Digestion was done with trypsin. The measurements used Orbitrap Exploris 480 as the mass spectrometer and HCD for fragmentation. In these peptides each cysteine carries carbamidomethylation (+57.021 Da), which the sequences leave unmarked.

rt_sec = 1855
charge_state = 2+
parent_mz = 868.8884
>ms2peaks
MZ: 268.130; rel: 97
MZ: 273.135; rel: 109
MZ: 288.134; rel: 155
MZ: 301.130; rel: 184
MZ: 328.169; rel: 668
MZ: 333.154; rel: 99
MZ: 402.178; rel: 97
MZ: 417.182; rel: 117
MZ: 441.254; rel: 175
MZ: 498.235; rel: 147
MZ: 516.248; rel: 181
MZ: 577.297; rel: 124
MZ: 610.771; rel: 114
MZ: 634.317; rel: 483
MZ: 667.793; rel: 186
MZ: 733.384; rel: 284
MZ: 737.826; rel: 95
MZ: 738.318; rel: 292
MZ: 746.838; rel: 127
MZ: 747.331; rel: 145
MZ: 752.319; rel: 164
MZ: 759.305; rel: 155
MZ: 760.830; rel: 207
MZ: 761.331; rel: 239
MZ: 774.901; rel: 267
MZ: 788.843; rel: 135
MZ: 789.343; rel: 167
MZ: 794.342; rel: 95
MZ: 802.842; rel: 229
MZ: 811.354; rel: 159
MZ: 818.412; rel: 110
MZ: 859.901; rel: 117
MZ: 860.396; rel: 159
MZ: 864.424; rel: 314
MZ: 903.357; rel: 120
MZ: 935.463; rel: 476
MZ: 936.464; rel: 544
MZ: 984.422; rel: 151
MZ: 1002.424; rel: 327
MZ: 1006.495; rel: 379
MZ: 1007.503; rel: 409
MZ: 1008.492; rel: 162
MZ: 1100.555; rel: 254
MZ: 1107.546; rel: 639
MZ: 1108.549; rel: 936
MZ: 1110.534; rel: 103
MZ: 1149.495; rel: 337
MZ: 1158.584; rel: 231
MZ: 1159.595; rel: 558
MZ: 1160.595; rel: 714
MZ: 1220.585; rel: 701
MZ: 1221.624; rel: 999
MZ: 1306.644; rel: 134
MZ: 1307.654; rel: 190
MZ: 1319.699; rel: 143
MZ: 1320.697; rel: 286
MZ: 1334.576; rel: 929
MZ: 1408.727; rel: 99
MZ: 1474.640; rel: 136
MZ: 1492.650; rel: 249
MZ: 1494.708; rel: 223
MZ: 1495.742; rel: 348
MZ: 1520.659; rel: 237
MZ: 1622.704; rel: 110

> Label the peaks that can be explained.
759.31,b7
903.36,b9 +GS
1002.42,b10 +V
1149.50,b11 +F
610.77,b12++ +A
1334.58,b13 +N
667.79,b13++
1520.66,b14 +W
760.83,b14++
811.35,b15++ +T
984.42,b10-H2O
752.32,b14-NH3++
802.84,b15-NH3++
1492.65,a14
761.33,b14++ M+1

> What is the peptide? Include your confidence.
SGSNEFHGSVFANWTP (secure, 99%)